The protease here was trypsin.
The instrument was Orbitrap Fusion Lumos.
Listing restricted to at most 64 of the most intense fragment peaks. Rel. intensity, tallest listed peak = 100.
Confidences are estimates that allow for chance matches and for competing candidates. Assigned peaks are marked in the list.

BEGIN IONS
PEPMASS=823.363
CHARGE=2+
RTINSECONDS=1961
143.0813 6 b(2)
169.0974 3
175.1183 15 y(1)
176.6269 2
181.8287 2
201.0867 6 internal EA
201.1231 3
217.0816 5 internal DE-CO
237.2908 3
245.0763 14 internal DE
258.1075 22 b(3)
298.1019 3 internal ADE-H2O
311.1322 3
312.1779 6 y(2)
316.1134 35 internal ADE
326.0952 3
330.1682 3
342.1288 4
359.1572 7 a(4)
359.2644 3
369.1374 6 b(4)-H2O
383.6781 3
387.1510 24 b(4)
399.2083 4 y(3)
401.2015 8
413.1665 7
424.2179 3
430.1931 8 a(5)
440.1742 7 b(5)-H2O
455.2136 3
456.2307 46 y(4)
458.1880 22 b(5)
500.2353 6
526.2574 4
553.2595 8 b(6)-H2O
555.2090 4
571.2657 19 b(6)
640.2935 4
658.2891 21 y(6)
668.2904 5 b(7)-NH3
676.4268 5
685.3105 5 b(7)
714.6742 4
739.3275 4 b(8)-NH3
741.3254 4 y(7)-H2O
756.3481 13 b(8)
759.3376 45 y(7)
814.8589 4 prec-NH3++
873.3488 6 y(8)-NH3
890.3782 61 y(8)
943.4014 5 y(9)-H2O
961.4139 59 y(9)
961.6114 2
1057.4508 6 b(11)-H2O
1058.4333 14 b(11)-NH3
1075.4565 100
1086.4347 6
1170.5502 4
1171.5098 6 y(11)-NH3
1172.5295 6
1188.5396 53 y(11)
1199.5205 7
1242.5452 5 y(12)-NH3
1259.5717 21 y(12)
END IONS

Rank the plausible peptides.
AADEALNAMTSN(+0.98)GSHR, probability 99%

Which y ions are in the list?
y1, y2, y3, y4, y6, y7, y8, y9, y11 and y12.

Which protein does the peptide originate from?
Stromal interaction molecule 1 (STIM1, Q13586), residues 543 to 558.

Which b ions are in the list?
b2, b3, b4, b5, b6, b7 and b8.